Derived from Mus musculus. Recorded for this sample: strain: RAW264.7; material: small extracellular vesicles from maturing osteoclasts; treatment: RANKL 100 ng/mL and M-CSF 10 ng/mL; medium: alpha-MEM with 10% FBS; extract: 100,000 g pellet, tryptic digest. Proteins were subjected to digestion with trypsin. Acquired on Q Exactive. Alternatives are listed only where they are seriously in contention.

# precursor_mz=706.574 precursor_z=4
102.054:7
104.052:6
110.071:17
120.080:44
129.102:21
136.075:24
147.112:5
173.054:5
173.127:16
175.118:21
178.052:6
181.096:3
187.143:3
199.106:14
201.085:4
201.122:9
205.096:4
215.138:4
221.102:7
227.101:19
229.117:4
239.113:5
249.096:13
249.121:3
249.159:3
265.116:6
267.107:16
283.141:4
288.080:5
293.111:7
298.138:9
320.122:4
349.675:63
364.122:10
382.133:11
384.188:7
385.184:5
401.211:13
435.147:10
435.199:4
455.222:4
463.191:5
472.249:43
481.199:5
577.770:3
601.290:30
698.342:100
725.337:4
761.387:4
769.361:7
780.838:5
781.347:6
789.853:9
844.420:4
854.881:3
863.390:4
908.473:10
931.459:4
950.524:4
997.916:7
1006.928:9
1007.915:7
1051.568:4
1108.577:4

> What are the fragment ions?
y6+ 698.342, y6++ 349.675, F immonium 120.080, y4+ 472.249, y5+ 601.290, Y immonium 136.075, y1+ 175.118, int. PE 227.101, H immonium 110.071, b2+ 267.107, int. PE-CO 199.106, b2-H2O+ 249.096, y3+ 401.211, b3+ 382.133, b3-H2O+ 364.122, int. FGDD 435.147, b17++ 1006.928, int. DI-CO 201.122, b13++ 789.853, int. PEA 298.138, y3-NH3+ 384.188, a1+ 102.054, int. YE 293.111, b17-H2O++ 997.916, int. YE-CO 265.116, b13-NH3++ 781.347, b4-H2O+ 463.191, int. GDD 288.080, int. DG 173.054, a2+ 239.113, b4+ 481.199, int. FGD 320.122, int. EA 201.085, y4-NH3+ 455.222, int. DI 229.117, b12++ 725.337, b14++ 863.390, int. FG 205.096, int. TF 249.121, b14-NH3++ 854.881

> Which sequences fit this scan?
EHDVKKEDGTFYEFGDDIPEAPER (secure)